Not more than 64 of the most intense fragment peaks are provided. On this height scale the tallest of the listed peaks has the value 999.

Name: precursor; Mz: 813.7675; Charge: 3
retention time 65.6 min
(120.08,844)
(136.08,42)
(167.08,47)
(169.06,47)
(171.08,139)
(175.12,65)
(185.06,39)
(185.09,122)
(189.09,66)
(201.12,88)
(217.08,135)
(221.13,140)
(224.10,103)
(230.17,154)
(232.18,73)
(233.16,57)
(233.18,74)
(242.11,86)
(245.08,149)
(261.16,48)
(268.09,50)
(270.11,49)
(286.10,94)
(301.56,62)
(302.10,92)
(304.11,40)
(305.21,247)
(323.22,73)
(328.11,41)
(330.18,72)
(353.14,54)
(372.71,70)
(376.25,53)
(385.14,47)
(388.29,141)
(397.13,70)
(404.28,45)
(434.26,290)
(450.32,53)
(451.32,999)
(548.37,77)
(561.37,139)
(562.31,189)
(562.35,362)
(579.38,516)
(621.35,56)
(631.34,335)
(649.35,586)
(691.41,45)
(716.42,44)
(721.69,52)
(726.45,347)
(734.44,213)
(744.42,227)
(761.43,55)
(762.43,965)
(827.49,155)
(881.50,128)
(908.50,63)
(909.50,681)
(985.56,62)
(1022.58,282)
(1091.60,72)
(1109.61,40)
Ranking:
#1 (+304.21)-EQSLFLSTDEGTTFQK(+304.21)	0.99
Modifications: a TMTpro tag on the N-terminus and a TMTpro tag on K16; Precursor error: -0.8 ppm; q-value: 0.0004; From protein: Sortilin-related VPS10 domain containing receptor 2 (Sorcs2, D3ZW09); Location: 228-243; Organism: Rattus norvegicus
Matched peaks:
451.32 y1
579.38 y2
726.45 y3
827.49 y4
985.56 y6
434.26 b1
562.31 b2
649.35 b3
762.43 b4
909.50 b5
1022.58 b6
1109.61 b7
561.37 y2-H2O
562.35 y2-NH3
631.34 b3-H2O
744.42 b4-H2O
1091.60 b7-H2O
621.35 a3
734.44 a4
881.50 a5
171.08 int ST-H2O
189.09 int ST
201.12 int SL
217.08 int TD
233.16 int LF-CO
245.08 int DE
261.16 int LF
286.10 int STD-H2O
302.10 int DEG
304.11 int STD
120.08 imm(F)
305.21 cleaved tag

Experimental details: Taxonomy: Rattus norvegicus. The sample: material: whole brain. Proteolysis was carried out with trypsin. Run on Orbitrap Fusion, fragmented with HCD.